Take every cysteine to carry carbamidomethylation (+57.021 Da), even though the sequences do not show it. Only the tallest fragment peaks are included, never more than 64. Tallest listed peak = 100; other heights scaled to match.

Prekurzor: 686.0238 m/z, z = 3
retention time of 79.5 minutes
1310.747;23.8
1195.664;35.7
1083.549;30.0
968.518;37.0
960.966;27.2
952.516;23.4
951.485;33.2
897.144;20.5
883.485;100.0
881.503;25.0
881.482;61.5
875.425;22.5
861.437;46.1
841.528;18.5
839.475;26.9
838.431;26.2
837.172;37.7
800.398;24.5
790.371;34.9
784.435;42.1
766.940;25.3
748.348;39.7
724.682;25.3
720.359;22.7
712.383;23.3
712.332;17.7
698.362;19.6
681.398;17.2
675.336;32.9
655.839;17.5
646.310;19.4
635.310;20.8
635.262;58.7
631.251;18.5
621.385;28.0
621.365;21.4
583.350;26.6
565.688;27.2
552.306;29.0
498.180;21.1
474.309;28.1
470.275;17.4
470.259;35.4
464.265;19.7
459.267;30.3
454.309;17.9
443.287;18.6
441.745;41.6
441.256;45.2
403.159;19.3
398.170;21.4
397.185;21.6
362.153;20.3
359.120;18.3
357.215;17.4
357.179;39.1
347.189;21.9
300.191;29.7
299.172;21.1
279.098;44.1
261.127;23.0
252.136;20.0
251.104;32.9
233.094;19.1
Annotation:
a2	251.104
b2	279.098
SVL internal	300.191
IDAG internal	357.179
YFS internal	398.170
y7++	441.256
y4	474.309
y5	621.365
b6	635.262
a7	720.359
b7	748.348
y14-NH3++	766.940
y6	784.435
b8	861.437
y7	881.482
y8-NH3	951.485
y8	968.518
y10	1195.664
Proposed peptide: DYIDAGLLLNSPYFSVLR (0.99)
Modified residues: none; Monoisotopic mass: 2055.0677 Da; Intensity explained: 36%; Backbone bonds with an ion: 9 of 17; Neutral mass: 2055.050 Da; Residues the ladder does not order: D1-Y2, I3-G6, L9-N10, S15-R18

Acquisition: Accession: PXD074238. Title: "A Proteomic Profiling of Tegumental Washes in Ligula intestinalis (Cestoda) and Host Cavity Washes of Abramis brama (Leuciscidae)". Washes in PBS with protease inhibitors; SDS lysis, TCEP reduction, chloroacetamide alkylation, S-Trap trypsin digestion; nano-LC on Aurora C18 column, 70-min gradient; timsTOF Pro positive-mode DDA-PASEF. The sample: extract: PBS wash with protease inhibitors. The protease used was trypsin. The instrument in this experiment was timsTOF Pro.